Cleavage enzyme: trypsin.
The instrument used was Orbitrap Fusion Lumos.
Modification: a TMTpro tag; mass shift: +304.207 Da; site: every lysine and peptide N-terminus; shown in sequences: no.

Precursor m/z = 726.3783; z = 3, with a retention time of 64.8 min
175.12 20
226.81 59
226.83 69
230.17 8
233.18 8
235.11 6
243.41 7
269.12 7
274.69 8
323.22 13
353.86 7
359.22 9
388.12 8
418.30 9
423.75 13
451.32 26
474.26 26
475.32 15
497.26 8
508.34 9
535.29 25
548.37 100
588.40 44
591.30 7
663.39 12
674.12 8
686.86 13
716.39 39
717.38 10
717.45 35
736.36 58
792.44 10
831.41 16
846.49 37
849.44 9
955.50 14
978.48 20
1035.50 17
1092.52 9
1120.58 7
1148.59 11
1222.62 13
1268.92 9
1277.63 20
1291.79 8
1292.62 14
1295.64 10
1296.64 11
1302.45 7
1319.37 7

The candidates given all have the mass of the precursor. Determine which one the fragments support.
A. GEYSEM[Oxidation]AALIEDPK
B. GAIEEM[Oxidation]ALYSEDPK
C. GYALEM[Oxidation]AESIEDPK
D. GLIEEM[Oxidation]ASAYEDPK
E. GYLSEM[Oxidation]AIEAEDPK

D, i.e. GLIEEM[Oxidation]ASAYEDPK. Compare the matched b and y ions: 5 for A, 5 for B, 5 for C, 11 for D and 5 for E.

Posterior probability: 0.98
Ion assignments:
- 451.32: y1
- 548.37: y2
- 274.69: y2++
- 663.39: y3
- 792.44: y4
- 955.50: y5
- 475.32: b2
- 588.40: b3
- 717.45: b4
- 846.49: b5
- 1222.62: b9